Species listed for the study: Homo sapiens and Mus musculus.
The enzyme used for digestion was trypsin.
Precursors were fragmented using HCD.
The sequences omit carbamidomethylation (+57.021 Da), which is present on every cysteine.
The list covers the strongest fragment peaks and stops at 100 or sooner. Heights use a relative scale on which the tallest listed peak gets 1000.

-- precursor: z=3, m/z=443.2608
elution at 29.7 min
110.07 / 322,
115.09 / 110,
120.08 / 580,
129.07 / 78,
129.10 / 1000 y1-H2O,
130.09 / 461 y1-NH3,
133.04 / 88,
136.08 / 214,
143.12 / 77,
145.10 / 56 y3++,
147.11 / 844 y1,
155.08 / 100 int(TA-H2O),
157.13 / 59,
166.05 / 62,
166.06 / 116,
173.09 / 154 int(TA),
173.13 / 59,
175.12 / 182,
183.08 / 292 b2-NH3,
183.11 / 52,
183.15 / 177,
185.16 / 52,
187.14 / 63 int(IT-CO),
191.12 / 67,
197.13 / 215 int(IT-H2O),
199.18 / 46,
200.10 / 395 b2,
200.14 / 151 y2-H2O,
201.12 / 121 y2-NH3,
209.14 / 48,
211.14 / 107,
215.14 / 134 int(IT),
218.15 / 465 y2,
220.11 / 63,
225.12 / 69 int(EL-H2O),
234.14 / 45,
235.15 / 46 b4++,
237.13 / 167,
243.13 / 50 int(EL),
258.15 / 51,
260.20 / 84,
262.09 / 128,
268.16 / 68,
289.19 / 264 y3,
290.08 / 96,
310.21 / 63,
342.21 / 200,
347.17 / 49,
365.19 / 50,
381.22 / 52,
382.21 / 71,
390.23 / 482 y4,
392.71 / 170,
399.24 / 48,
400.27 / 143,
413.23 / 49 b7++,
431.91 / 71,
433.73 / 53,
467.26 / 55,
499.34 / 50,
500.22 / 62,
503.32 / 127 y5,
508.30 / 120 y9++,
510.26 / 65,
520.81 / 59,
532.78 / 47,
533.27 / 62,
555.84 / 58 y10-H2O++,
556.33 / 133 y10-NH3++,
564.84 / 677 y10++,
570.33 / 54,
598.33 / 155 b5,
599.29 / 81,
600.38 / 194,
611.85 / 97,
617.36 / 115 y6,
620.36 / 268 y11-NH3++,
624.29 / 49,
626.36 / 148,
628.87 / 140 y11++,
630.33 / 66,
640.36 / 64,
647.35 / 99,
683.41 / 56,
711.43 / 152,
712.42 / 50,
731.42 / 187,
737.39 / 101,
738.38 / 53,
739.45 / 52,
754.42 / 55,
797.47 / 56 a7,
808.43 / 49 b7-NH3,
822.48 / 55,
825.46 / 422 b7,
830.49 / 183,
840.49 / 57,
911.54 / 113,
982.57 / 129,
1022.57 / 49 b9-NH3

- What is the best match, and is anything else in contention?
  1. AQLRELNITAAK - very strong, 99%

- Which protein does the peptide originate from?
  Small ribosomal subunit protein eS7 (RPS7, P62081, Homo sapiens), residues 38 to 49.

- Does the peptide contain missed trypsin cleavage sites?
  The missed-cleavage count is 1, with no cut after R4.

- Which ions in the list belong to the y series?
  y1, y2, y3, y4, y5, y6, y9, y10 and y11.